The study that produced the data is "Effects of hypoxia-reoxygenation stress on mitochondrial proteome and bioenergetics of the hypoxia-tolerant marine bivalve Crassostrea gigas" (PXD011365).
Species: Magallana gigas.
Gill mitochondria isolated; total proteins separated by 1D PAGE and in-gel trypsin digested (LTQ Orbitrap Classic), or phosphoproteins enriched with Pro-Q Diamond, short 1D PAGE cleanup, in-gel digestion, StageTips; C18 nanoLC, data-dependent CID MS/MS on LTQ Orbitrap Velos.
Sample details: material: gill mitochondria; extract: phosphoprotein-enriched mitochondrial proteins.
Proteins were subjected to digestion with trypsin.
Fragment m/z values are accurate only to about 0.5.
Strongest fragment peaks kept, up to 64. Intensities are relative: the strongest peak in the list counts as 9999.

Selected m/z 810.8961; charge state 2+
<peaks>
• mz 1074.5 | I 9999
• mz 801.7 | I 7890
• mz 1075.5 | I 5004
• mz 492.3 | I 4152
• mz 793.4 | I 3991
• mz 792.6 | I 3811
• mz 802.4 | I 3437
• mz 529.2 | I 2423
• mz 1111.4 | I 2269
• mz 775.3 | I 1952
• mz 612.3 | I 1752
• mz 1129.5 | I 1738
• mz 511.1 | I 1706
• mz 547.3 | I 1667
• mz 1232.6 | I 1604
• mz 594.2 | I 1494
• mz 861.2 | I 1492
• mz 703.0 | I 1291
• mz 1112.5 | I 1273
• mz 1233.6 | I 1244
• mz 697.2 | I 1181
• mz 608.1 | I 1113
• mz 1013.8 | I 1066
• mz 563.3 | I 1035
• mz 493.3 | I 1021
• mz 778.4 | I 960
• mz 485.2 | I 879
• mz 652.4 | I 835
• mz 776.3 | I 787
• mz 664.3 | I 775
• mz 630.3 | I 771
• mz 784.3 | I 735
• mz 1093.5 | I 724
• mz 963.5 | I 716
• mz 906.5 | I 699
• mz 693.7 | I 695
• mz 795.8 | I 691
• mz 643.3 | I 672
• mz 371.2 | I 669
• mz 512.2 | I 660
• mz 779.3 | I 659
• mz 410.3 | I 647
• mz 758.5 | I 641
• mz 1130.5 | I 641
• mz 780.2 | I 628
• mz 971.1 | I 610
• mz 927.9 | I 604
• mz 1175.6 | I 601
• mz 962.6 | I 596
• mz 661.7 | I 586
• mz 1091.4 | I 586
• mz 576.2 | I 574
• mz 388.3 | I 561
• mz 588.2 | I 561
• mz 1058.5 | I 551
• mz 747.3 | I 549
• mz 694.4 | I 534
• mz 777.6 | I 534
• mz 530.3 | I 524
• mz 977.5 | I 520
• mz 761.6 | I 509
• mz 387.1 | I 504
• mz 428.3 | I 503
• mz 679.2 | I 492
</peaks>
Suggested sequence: DTTAGTPAQNTAPTFK (confident)
Modifications: none; Calculated mass: 1619.7791 Da; Backbone bonds with an ion: 11 of 15; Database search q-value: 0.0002; Stretches of unproven order: D1-T2, P13-K16
Assigned peaks:
<peaks>
• mz 1074.5 | I 9999 | ann y10
• mz 801.7 | I 7890 | ann precursor-H2O^2
• mz 1075.5 | I 5004 | ann y10 M+1
• mz 492.3 | I 4152 | ann y4
• mz 793.4 | I 3991 | ann unknown
• mz 792.6 | I 3811 | ann unknown
• mz 802.4 | I 3437 | ann unknown
• mz 529.2 | I 2423 | ann b6-H2O
• mz 1111.4 | I 2269 | ann b12-H2O
• mz 775.3 | I 1952 | ann unknown
• mz 612.3 | I 1752 | ann unknown
• mz 1129.5 | I 1738 | ann b12
• mz 511.1 | I 1706 | ann unknown
• mz 547.3 | I 1667 | ann b6
• mz 1232.6 | I 1604 | ann y12
• mz 594.2 | I 1494 | ann unknown
• mz 861.2 | I 1492 | ann unknown
• mz 703.0 | I 1291 | ann y14^2
• mz 1112.5 | I 1273 | ann unknown
• mz 1233.6 | I 1244 | ann y12 M+1
• mz 697.2 | I 1181 | ann unknown
• mz 608.1 | I 1113 | ann unknown
• mz 1013.8 | I 1066 | ann unknown
• mz 563.3 | I 1035 | ann y5
• mz 493.3 | I 1021 | ann y4 M+1
• mz 778.4 | I 960 | ann y7
• mz 485.2 | I 879 | ann unknown
• mz 652.4 | I 835 | ann y13^2
• mz 776.3 | I 787 | ann unknown
• mz 664.3 | I 775 | ann y6
• mz 630.3 | I 771 | ann unknown
• mz 784.3 | I 735 | ann unknown
• mz 1093.5 | I 724 | ann unknown
• mz 963.5 | I 716 | ann unknown
• mz 906.5 | I 699 | ann y8
• mz 693.7 | I 695 | ann unknown
• mz 795.8 | I 691 | ann unknown
• mz 643.3 | I 672 | ann unknown
• mz 371.2 | I 669 | ann b4-H2O
• mz 512.2 | I 660 | ann unknown
• mz 779.3 | I 659 | ann unknown
• mz 410.3 | I 647 | ann unknown
• mz 758.5 | I 641 | ann unknown
• mz 1130.5 | I 641 | ann b12 M+1
• mz 780.2 | I 628 | ann unknown
• mz 971.1 | I 610 | ann unknown
• mz 927.9 | I 604 | ann unknown
• mz 1175.6 | I 601 | ann y11
• mz 962.6 | I 596 | ann unknown
• mz 661.7 | I 586 | ann unknown
• mz 1091.4 | I 586 | ann unknown
• mz 576.2 | I 574 | ann unknown
• mz 388.3 | I 561 | ann unknown
• mz 588.2 | I 561 | ann unknown
• mz 1058.5 | I 551 | ann b11
• mz 747.3 | I 549 | ann unknown
• mz 694.4 | I 534 | ann unknown
• mz 777.6 | I 534 | ann unknown
• mz 530.3 | I 524 | ann b6-H2O M+1
• mz 977.5 | I 520 | ann y9
• mz 761.6 | I 509 | ann unknown
• mz 387.1 | I 504 | ann unknown
• mz 428.3 | I 503 | ann b5-H2O
• mz 679.2 | I 492 | ann unknown
</peaks>